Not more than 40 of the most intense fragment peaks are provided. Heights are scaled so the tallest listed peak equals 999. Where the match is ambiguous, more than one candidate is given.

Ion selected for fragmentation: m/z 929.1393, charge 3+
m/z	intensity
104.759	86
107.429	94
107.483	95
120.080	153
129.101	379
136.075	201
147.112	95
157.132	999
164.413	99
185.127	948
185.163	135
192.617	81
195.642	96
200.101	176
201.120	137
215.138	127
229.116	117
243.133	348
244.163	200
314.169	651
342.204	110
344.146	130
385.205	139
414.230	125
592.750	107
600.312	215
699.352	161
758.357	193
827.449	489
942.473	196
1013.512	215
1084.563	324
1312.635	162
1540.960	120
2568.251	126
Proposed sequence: ALELAQEYDLDLVEVAAN[Deamidated]ARPPVC[Carbamidomethyl]K
P(correct): 90%
Bonds covered: 7 of 24; From protein: Translation initiation factor IF-3 (infC, O88060); Organism: Streptomyces coelicolor; Observed mass: 2784.396 Da
Matched peaks:
y1-18 129.101
Y immonium 136.075
y1 147.112
a2 157.132
b2 185.127
int. AQ 200.101
int. DL-28 201.120
int. LE-28 215.138
int. DL 229.116
int. LE 243.133
b3 314.169
int. DLD 344.146
y7(2+) 414.230
y5 600.312
y7 827.449
y8 942.473
y9 1013.512

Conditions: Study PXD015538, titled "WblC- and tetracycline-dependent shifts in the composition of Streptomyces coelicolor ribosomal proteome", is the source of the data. Derived from Streptomyces coelicolor A3(2). Experimental condition: strain: A3(2); material: 70S ribosome fraction; genotype: wblC deletion mutant; treatment: tetracycline; dose: 0.25 µg/ml; time: 2 h. The sample was digested using trypsin. These are HCD spectra acquired on Q Exactive.